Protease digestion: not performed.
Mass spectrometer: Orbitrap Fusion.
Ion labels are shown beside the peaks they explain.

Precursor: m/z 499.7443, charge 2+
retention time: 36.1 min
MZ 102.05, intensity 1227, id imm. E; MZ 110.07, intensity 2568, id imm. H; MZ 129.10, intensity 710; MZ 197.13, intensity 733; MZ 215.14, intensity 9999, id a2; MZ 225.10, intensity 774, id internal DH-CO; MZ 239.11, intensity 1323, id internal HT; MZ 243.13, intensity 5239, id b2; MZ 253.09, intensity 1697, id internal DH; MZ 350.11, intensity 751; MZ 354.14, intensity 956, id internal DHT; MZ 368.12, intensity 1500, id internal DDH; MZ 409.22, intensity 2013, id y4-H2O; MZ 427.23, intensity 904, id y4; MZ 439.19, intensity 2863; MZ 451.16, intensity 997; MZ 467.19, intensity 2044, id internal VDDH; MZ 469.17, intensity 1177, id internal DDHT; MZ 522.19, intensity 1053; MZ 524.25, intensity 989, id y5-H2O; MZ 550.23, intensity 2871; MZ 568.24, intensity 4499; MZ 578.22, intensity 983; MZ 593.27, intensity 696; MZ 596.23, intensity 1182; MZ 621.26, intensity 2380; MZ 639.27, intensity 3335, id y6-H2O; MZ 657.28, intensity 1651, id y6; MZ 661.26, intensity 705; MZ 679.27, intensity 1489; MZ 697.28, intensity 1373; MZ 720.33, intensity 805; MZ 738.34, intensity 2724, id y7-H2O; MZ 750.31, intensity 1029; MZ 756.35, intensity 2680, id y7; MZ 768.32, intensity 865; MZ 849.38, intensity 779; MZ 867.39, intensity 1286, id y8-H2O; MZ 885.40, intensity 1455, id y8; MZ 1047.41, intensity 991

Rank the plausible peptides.
- LEVDDHTAV (firm)

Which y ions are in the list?
y4, y6, y7 and y8.

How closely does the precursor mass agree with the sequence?
Using the theoretical m/z of 499.7431, one obtains an error of +2.4 ppm.